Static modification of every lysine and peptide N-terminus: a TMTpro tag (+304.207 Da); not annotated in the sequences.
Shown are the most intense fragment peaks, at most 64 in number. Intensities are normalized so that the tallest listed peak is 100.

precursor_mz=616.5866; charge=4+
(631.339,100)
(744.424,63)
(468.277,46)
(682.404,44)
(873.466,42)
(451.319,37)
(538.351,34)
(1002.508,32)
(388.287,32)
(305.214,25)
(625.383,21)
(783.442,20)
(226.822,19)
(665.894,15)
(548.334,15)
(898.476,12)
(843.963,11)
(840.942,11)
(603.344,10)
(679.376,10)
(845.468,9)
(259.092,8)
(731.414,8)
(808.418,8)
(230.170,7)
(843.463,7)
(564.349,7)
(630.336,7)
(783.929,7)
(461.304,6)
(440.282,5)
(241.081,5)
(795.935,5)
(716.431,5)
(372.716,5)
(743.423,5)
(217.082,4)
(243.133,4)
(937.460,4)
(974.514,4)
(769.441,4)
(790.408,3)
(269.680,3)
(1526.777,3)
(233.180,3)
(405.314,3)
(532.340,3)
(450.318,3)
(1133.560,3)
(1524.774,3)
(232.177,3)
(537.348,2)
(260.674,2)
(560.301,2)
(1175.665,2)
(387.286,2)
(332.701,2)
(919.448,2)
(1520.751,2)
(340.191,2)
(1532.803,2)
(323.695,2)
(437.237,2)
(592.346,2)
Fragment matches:
m/z 451.319: y1 +K
m/z 538.351: y2 +S
m/z 269.680: y2^2
m/z 625.383: y3 +S
m/z 682.404: y4 +G
m/z 898.476: y6 +DT
m/z 665.894: y7^2 +K
m/z 731.414: y8^2 +M
m/z 795.935: y9^2 +E
m/z 468.277: b1 +Y
m/z 631.339: b2 +Y
m/z 744.424: b3 +L
m/z 873.466: b4 +E
m/z 1002.508: b5 +E
m/z 840.942: b8^2 +MKD
m/z 260.674: y2-H2O^2
m/z 332.701: y4-H2O^2
m/z 440.282: a1
m/z 603.344: a2
m/z 716.431: a3
m/z 845.468: a4
m/z 974.514: a5
m/z 217.082: internal DT
m/z 241.081: internal EE-H2O
m/z 243.133: internal LE
m/z 259.092: internal EE
m/z 548.334: internal KD
m/z 564.349: internal MK
m/z 679.376: internal MKD
m/z 808.418: internal EMKD
m/z 305.214: cleaved tag
Call: YYLEEMKDTGSSK
ID confidence: 0.99
Mods: only the fixed ones
Molecular formula: C91[13C]21H178N18[15N]6O34S
Mass error: -0.5 ppm
Bonds covered: 12 of 12
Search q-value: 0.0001
Protein match: Prepilin-type N-terminal cleavage/methylation domain-containing protein (Bd2210, Q6ML13)
Taxon: Bdellovibrio bacteriovorus
Neutral mass: 2462.317 Da
Stretches of unproven order: none

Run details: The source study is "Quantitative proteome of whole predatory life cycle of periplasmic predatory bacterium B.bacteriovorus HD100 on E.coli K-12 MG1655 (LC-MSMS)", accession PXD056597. The origin of the sample is Bdellovibrio bacteriovorus HD100. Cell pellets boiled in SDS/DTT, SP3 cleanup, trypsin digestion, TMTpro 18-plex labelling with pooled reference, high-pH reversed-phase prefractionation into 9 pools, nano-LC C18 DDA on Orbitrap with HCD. Proteolysis was carried out with trypsin. Which instrument? Orbitrap Fusion Lumos.